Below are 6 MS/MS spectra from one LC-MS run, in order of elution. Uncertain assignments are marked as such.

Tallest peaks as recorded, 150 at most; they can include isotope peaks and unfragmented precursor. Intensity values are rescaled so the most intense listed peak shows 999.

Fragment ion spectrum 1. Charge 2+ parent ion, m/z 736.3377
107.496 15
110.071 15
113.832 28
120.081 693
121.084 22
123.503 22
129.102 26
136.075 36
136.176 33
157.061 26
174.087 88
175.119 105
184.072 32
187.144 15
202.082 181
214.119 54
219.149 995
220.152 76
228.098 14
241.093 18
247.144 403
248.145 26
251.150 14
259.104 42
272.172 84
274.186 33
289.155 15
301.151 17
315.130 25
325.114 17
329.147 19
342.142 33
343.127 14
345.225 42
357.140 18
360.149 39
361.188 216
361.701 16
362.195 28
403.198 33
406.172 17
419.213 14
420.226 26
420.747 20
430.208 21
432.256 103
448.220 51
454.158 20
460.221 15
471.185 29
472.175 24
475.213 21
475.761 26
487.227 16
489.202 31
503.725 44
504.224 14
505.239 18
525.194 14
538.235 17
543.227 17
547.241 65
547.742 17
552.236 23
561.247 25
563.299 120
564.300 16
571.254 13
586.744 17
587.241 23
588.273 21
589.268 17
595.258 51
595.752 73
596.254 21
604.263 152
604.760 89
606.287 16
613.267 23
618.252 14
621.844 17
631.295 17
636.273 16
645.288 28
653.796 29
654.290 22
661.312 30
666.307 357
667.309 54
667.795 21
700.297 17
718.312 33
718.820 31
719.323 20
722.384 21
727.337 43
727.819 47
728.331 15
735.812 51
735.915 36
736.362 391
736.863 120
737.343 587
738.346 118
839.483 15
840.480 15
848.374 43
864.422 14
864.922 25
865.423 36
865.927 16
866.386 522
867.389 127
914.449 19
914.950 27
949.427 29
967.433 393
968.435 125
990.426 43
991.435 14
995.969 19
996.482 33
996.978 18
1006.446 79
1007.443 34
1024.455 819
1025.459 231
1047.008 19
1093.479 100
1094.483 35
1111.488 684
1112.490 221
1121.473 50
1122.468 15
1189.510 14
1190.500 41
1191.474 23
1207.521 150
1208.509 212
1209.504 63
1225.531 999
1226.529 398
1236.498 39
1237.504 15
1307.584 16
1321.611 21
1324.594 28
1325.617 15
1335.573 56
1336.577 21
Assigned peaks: none
Hits: unidentified

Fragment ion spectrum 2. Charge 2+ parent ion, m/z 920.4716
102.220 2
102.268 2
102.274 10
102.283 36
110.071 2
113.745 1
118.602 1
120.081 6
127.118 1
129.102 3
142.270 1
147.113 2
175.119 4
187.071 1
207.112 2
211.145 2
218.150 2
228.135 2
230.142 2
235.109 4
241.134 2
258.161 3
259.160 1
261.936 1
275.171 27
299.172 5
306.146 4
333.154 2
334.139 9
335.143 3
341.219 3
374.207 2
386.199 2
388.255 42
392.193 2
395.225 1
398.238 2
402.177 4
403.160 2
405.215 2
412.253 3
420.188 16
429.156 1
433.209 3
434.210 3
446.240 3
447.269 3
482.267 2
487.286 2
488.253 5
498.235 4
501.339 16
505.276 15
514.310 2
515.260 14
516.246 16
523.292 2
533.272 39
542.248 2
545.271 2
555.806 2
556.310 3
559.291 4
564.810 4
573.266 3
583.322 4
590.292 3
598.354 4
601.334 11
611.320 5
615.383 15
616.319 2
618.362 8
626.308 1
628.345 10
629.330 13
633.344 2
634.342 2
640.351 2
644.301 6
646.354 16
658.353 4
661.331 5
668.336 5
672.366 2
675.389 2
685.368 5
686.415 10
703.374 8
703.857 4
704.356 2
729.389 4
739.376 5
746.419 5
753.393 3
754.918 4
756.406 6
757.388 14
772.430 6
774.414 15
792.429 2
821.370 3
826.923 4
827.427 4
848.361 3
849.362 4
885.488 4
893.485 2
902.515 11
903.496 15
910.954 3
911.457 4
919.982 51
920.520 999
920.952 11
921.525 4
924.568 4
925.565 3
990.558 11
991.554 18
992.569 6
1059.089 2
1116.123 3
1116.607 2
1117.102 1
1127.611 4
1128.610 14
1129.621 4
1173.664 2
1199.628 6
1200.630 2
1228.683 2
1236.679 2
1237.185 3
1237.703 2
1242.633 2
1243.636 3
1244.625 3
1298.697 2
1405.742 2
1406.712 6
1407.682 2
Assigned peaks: [(129.102, "y1-18"), (147.113, "y1"), (429.156, "b4"), (542.248, "b5"), (564.810, "y10^2+"), (658.353, "y6-17"), (746.419, "y14-17^2+"), (754.918, "y14^2+"), (772.430, "y7"), (885.488, "y8"), (911.457, "precursor-18^2+"), (1128.610, "y10"), (1129.621, "y10 M+1"), (1199.628, "y11"), (1200.630, "y11 M+1"), (1298.697, "y12")]
Hits:
1) DSEPLVANELPNATEIK [55%]

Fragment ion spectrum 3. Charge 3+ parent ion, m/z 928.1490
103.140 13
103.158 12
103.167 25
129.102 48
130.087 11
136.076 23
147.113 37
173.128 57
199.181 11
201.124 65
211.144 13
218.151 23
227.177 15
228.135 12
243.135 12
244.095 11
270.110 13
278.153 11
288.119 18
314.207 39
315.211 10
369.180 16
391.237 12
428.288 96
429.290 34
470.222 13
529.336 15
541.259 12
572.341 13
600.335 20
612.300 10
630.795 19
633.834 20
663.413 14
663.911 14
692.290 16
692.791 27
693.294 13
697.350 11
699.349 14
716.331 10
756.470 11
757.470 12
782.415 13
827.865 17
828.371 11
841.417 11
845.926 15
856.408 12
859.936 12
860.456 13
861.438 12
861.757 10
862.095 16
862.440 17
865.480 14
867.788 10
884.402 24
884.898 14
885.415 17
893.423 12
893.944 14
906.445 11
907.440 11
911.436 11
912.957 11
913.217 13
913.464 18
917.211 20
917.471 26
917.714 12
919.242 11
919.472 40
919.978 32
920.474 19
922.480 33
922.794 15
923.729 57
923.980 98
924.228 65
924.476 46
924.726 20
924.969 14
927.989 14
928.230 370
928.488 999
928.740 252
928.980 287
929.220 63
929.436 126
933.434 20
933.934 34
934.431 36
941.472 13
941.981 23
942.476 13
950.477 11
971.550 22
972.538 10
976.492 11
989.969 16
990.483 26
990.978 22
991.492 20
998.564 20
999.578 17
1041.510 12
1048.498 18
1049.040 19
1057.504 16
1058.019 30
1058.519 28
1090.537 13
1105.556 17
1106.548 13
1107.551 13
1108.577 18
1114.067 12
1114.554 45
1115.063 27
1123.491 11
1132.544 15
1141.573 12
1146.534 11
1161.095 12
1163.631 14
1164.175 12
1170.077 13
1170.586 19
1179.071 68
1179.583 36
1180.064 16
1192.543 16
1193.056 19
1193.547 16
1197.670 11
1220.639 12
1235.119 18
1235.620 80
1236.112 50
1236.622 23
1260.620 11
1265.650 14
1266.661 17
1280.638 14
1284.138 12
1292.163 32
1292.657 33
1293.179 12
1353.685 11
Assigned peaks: [(129.102, "y1-18"), (130.087, "y1-17"), (136.076, "imm(Y)"), (147.113, "y1"), (173.128, "a2"), (201.124, "b2"), (278.153, "y2"), (314.207, "b3"), (315.211, "b3 M+1"), (391.237, "y3"), (861.438, "y21^3+"), (893.423, "y14^2+"), (922.480, "precursor-17^3+"), (1048.498, "y17-18^2+"), (1057.504, "y17^2+"), (1105.556, "y18-17^2+"), (1114.067, "y18^2+"), (1123.491, "y9"), (1170.077, "y19-17^2+"), (1170.586, "y19-17^2+ M+1"), (1235.119, "y20^2+")]
Hits:
1) SLILELNTIYKENKDEEIMDLMK [90%]
Chemical formula: C122H204N28O41S2 | Explained intensity: 10% | Order not shown by the fragments: S1-L2, L4-E5, N7-I9, Y10-K14, D15-D20

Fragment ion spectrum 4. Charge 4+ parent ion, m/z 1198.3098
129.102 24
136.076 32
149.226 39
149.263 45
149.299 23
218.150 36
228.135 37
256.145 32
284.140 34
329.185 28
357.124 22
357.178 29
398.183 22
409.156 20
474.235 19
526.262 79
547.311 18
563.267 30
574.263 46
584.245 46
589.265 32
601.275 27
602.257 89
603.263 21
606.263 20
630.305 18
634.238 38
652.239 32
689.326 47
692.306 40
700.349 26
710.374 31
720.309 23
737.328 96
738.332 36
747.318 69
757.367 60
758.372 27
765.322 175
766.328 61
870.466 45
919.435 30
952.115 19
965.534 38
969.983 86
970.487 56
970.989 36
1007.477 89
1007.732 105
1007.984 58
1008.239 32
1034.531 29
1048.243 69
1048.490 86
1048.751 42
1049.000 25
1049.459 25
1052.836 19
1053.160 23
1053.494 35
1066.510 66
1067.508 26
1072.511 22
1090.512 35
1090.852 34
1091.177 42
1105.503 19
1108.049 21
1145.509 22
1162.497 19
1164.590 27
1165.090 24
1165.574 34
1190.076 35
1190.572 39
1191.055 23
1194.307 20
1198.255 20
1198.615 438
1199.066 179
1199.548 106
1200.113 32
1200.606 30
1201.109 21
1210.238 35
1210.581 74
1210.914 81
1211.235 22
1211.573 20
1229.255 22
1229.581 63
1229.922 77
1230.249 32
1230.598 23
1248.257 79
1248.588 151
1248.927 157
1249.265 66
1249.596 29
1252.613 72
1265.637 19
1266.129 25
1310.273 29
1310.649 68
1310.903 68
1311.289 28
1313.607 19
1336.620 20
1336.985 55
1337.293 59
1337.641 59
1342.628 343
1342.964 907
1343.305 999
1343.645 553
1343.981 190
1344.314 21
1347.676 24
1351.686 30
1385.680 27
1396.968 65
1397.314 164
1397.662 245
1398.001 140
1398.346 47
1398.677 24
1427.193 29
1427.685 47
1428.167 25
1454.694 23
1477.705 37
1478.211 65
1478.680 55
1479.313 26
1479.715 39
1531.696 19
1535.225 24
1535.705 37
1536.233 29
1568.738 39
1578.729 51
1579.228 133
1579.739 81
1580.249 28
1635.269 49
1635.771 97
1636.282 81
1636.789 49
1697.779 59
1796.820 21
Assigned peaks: none
Hits: unassigned

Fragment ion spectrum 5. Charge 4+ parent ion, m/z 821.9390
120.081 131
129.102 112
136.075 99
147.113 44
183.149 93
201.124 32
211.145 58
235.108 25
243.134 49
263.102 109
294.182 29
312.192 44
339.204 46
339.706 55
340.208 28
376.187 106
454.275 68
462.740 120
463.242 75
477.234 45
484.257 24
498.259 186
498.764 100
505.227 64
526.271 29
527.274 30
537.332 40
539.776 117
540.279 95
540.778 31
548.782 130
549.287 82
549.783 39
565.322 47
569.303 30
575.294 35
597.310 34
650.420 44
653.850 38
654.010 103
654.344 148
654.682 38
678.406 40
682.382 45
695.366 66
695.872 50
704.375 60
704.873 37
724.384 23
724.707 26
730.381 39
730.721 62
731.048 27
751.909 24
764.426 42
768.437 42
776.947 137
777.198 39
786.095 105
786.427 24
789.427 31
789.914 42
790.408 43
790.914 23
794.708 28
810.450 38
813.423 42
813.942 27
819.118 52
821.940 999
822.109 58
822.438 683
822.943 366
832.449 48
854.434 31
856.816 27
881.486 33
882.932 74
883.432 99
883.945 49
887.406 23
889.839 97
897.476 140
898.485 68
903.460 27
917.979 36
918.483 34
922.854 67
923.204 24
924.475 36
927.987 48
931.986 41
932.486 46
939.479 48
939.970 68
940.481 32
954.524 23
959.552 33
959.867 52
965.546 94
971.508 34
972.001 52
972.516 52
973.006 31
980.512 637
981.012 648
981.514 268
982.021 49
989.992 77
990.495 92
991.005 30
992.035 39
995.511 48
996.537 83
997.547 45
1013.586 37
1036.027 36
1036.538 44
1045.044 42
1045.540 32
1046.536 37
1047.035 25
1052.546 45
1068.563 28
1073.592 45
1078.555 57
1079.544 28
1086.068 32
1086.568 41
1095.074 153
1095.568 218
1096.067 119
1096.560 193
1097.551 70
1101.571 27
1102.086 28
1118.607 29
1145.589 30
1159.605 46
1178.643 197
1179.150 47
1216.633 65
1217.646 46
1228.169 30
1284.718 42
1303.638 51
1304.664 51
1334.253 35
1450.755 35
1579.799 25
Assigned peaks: none
Hits: no confident match

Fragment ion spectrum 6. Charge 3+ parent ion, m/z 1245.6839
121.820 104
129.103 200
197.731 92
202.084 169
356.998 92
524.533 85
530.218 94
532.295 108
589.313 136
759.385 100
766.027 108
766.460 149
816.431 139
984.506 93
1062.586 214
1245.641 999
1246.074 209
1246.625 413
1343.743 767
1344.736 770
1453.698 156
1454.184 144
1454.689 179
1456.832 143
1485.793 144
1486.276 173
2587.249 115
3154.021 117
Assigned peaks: none
Hits: unidentified

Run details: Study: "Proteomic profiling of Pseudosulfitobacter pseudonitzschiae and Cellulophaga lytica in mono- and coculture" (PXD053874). The study's record names Cellulophaga lytica and Pseudosulfitobacter pseudonitzschiae. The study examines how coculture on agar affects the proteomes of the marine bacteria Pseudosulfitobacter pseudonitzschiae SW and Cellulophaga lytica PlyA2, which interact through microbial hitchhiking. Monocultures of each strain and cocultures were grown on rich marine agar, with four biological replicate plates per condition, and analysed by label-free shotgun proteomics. Experimental condition: material: cells from agar colonies; medium: RMAR agar (1.2% agar). Proteins were proteolysed with trypsin. The mass spectrometer used was Orbitrap Exploris 480, with HCD as the fragmentation method.